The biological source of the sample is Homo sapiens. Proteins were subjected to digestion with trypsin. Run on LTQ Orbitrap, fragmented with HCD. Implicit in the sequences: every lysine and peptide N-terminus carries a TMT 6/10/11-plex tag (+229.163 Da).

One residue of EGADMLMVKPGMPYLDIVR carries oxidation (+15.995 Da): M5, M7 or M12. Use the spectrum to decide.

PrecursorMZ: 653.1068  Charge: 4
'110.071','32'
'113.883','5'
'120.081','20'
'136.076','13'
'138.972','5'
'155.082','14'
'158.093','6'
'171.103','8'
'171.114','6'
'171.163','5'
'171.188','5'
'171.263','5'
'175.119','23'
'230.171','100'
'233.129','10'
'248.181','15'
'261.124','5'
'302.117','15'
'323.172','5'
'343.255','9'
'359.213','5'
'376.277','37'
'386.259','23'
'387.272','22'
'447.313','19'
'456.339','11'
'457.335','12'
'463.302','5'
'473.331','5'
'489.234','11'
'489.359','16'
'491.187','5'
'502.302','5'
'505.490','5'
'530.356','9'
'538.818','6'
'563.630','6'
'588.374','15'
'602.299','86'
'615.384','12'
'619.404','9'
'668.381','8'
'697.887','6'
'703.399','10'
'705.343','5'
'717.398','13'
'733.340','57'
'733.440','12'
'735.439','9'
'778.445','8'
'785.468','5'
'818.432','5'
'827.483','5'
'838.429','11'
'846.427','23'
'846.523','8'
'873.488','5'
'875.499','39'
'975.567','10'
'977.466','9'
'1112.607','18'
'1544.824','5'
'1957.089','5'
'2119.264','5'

The modification is placed on M12, which gives EGADMLMVKPGM(+15.99)PYLDIVR. b(9)++ at 717.398 and b(7) at 977.466 can be matched with the modification on M12, but not with it on M7. b(9)++ at 717.398, b(5) at 733.340 and b(6) at 846.427: consistent with M12, not with M5.

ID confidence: 98%
Ions assigned: {"imm. Y": 136.076, "y(1)-NH3": 158.093, "y(1)": 175.119, "cleaved tag": 230.171, "internal-PGM(+15.99)": 302.117, "b(1)": 359.213, "y(3)": 387.272, "internal-PYLD": 489.234, "y(4)": 502.302, "internal-MVK": 588.374, "b(4)": 602.299, "y(5)": 615.384, "a(5)": 705.343, "b(9)++": 717.398, "b(5)": 733.340, "y(6)": 778.445, "a(6)": 818.432, "b(6)": 846.427, "y(13)-H2O++": 873.488, "y(7)": 875.499, "b(7)": 977.466, "y(10)-CH4SO": 1112.607}